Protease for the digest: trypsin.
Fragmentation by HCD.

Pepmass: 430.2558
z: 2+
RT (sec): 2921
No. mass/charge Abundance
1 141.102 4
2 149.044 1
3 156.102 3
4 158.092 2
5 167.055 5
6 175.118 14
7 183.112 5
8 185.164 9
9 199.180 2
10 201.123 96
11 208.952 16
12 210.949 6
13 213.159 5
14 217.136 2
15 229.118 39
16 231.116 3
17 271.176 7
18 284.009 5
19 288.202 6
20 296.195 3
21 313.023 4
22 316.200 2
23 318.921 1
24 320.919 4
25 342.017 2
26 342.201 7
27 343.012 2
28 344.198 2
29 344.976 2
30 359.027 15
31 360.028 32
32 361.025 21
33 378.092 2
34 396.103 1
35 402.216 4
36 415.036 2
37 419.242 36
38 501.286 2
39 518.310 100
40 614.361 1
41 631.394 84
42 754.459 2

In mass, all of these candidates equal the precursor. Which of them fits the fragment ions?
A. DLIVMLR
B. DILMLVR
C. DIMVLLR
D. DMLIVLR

A, DLIVMLR.

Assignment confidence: almost certain
Matched peaks: y1-NH3 (158.092), y1 (175.118), int. IV-CO (185.164), a2 (201.123), int. IV (213.159), b2 (229.118), int. VM (231.116), y2-NH3 (271.176), y2 (288.202), y5++ (316.200), b3 (342.201), int. IVM (344.198), y3-NH3 (402.216), y3 (419.242), y4-NH3 (501.286), y4 (518.310), y5-NH3 (614.361), y5 (631.394)